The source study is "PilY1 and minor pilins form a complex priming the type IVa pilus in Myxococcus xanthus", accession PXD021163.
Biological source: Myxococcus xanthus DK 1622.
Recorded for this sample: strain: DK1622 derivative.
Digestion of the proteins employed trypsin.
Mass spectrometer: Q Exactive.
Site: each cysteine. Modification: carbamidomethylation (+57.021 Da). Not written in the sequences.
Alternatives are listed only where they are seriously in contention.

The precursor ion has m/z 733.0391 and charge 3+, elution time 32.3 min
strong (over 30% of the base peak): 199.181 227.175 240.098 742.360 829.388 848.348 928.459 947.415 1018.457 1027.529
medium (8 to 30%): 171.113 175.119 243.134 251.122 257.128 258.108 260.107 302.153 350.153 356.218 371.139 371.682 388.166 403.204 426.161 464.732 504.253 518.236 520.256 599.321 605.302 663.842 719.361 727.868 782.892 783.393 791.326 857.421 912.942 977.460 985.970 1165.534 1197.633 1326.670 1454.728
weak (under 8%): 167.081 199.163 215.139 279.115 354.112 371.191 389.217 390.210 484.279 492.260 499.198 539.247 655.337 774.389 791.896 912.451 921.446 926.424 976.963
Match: LLEQMQQEGLVVSHTNSQR
Conf.: confident
Mods: none
Error: -0.1 ppm
Matched intensity: 68%
Backbone bonds with an ion: 15 of 18
Species: Myxococcus xanthus
Neutral mass: 2196.095 Da
Fragment ions: internal GL = 171.113; y1 = 175.119; a2 = 199.181; internal LE-CO = 215.139; b2 = 227.175; internal EQ-H2O = 240.098; internal LE = 243.134; internal EQ = 258.108; internal QM = 260.107; b3 = 356.218; internal LEQ = 371.191; y6²⁺ = 371.682; internal QMQ = 388.166; y3 = 390.210; y8²⁺ = 464.732; b4 = 484.279; y4 = 504.253; y11²⁺ = 599.321; y5 = 605.302; y12²⁺ = 663.842; y13-NH3²⁺ = 719.361; y13²⁺ = 727.868; y6 = 742.360; y14-H2O²⁺ = 782.892; y14-NH3²⁺ = 783.393; y14²⁺ = 791.896; y7 = 829.388; y15²⁺ = 857.421; y16-H2O²⁺ = 912.451; y16-NH3²⁺ = 912.942; y16²⁺ = 921.446; y8 = 928.459; y17-H2O²⁺ = 976.963; y17-NH3²⁺ = 977.460; y17²⁺ = 985.970; y9 = 1027.529; y11 = 1197.633; y12 = 1326.670; y13 = 1454.728